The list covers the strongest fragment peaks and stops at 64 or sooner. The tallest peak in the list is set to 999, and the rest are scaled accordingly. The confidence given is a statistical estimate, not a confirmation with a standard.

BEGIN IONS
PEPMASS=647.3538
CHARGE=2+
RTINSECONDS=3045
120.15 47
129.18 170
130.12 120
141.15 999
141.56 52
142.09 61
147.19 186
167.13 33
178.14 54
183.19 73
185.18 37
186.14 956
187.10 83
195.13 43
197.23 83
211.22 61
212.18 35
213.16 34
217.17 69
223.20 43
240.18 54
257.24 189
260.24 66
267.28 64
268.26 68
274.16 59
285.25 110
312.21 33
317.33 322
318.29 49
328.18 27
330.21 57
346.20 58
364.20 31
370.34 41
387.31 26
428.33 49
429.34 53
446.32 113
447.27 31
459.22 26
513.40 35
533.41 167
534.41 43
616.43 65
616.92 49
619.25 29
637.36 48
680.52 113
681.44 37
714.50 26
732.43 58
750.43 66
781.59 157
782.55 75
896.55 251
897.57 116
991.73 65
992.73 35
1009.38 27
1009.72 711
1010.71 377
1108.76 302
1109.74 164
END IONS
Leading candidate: [Carbamidomethyl]-KVLDTFSEGLK (moderate, 70%); or K[Carbamidomethyl]VLDTFSEGLK (very weak, 15%)
Precursor neutral mass: 1292.693 Da
Fragment annotation for the leading candidate:
- immonium F, 120.15
- y1-H2O, 129.18
- y1, 147.19
- b1, 186.14
- a2, 257.24
- y2, 260.24
- b2-NH3, 268.26
- b2, 285.25
- y3, 317.33
- a3, 370.34
- y4-H2O, 428.33
- y4-NH3, 429.34
- y4, 446.32
- y4 isotope, 447.27
- b4, 513.40
- y5, 533.41
- y5 isotope, 534.41
- y6, 680.52
- y6 isotope, 681.44
- y7, 781.59
- y7 isotope, 782.55
- y8, 896.55
- y8 isotope, 897.57
- y9-H2O, 991.73
- y9, 1009.72
- y9 isotope, 1010.71
- y10, 1108.76
- y10 isotope, 1109.74

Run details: Proteins were cut into peptides with trypsin. The spectra were recorded with HCD fragmentation. Expect fragment mass errors of up to 0.5 m/z.